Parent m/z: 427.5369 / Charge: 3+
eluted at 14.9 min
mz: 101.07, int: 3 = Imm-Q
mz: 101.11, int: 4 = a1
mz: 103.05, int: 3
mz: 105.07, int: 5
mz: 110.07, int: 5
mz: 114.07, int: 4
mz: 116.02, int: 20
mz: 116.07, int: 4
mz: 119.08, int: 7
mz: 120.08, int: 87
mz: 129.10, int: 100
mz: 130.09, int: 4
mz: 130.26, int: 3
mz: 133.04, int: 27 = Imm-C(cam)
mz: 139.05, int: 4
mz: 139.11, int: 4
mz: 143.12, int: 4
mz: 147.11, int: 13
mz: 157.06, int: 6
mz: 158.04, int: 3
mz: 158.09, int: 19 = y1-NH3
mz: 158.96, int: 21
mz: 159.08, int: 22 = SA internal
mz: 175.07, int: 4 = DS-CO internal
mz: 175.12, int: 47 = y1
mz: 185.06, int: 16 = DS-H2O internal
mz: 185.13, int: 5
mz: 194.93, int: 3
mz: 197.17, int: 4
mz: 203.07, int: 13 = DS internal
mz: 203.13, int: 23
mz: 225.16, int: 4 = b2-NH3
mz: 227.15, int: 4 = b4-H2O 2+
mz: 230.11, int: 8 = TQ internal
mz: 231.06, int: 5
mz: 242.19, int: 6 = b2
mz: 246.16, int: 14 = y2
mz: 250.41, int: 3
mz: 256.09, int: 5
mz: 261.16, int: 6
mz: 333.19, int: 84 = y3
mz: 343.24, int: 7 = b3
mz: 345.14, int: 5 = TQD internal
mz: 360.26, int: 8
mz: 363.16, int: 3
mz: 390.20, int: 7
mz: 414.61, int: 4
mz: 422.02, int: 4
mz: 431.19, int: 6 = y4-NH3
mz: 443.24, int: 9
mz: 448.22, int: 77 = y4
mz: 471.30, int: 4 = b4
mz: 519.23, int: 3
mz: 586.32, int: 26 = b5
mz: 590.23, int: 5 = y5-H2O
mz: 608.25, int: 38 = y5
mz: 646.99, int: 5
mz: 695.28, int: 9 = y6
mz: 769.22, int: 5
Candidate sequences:
1. KLTQDSC(+57.02)DSAR, probability 99%
Modified residues: carbamidomethylation on C7
Formula: C49H85N17O21S
Mass error: +4.8 ppm
Explained intensity: 53%
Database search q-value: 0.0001
Source protein: DUF4954 domain-containing protein (HMPREF9195_01962, A0AA87NRZ0)
Location: 211-221
Order taken from the database: K1-L2

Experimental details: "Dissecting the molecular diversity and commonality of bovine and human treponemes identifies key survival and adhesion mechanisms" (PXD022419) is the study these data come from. Experimental condition: organism: Treponema sp. T19; material: cell pellet. Proteolytic enzyme: trypsin. Measurements were performed with Q Exactive as the instrument.